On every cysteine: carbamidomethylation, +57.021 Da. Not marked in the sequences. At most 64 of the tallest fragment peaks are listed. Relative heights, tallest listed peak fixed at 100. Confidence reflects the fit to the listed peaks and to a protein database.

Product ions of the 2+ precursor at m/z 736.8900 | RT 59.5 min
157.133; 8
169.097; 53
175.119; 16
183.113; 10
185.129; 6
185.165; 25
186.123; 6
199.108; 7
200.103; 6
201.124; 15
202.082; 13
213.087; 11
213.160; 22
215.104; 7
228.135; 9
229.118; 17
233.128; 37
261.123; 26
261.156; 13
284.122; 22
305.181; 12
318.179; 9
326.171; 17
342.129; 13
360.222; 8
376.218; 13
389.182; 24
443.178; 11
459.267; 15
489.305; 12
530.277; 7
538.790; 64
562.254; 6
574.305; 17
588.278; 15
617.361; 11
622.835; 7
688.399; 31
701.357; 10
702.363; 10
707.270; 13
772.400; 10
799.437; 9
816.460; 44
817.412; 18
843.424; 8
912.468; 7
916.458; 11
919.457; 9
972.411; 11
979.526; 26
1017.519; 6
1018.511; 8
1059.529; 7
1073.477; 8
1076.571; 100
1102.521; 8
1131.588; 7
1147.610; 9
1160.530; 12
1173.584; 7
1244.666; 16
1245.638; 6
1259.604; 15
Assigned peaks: {"1076.571": "y10", "538.790": "y10(2+)", "169.097": "internal-PA", "816.460": "y8", "233.128": "internal-PY-CO", "688.399": "y7", "261.123": "internal-PY", "979.526": "y9", "389.182": "internal-PYQ", "284.122": "internal-DPA", "326.171": "b3", "229.118": "b2", "574.305": "y11(2+)", "1244.666": "y12", "201.124": "a2", "588.278": "internal-PYQAQ", "376.218": "y4", "489.305": "y5", "305.181": "y3", "617.361": "y6", "213.087": "internal-DP", "701.357": "internal-PYQAQL", "799.437": "y8-NH3", "1147.610": "y11", "157.133": "internal-LA-CO", "622.835": "y12(2+)", "530.277": "y10-NH3(2+)", "185.129": "internal-LA", "200.103": "internal-QA"}
Possible identities: {"IDPAPYQAQLASAK": "confident"}
Formula: C66H105N17O21
Mass error: -1.1 ppm
Share of listed intensity explained: 63%
Backbone bonds with an ion: 10 of 13
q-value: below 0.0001
Protein: Multidrug efflux system (acrA, Q1LHB6)
Protein positions: 93-106
Taxon: Cupriavidus metallidurans
Precursor neutral mass: 1471.765 Da
Order not fixed by the main ion series: I1-D2, S12-K14

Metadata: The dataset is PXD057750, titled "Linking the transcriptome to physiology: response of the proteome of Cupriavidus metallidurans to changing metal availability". The analysed material came from Cupriavidus metallidurans CH34. The sample was digested using trypsin. The mass spectrometer used was Orbitrap Exploris 480, with HCD as the fragmentation method.